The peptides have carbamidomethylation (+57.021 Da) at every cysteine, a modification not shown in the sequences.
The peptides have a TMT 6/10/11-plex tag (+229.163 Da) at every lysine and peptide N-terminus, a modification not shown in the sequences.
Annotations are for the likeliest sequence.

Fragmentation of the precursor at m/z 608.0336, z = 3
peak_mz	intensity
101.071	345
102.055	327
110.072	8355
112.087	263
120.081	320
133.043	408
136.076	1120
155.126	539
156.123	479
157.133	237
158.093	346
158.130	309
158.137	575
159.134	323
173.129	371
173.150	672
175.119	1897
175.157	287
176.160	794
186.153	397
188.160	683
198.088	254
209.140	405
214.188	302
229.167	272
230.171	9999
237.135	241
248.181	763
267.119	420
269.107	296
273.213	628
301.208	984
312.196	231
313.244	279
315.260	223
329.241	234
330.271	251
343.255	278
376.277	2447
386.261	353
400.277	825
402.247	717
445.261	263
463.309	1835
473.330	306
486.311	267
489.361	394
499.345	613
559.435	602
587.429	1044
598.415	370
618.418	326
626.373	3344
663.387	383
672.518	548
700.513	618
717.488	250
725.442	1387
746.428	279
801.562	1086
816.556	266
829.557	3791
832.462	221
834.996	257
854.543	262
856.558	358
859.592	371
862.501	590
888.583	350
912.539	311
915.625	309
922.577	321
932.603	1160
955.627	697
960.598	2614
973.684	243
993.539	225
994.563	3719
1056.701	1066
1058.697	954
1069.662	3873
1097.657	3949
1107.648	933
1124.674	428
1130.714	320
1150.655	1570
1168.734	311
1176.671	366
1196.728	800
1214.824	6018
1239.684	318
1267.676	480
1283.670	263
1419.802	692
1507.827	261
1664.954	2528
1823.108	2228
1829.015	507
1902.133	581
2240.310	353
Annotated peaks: 230.17 (cleaved tag), 110.07 (H immonium), 1097.66 (b5), 1069.66 (a5), 829.56 (b3), 626.37 (y3), 960.60 (b4), 376.28 (y1), 463.31 (y2), 725.44 (y4), 932.60 (a4), 136.08 (Y immonium), 801.56 (a3), 587.43 (b1), 1196.73 (b6), 700.51 (b2), 559.44 (a1), 862.50 (y5), 672.52 (a2), 102.06 (E immonium), 1168.73 (a6), 993.54 (y6)
Hits:
- KLEMHVYSK: 99%
Modifications: only the fixed ones
Molecular formula: C75[13C]12H143N16[15N]3O20S
Calculated mass: 1821.0791 Da
Mass error: -0.1 ppm
Intensity explained: 51%
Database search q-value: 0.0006
Protein's organism: Homo sapiens
Measured neutral mass: 1821.079 Da

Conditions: Sample from Homo sapiens. Experimental condition: strain: iPSC line with NKX2-1 GFP and SFTPC tdTomato reporters; material: iPSC-derived alveolar epithelial type 2 cells; genotype: doxycycline-inducible KRAS G12D in AAVS1; extract: whole proteome; tmt mix: doxycycline vs vehicle. The enzyme used for digestion was trypsin. The mass spectrometer was Q Exactive HF-X. Peaks come from MaxQuant's processed lists, in which most multiply charged fragments are given as 1+.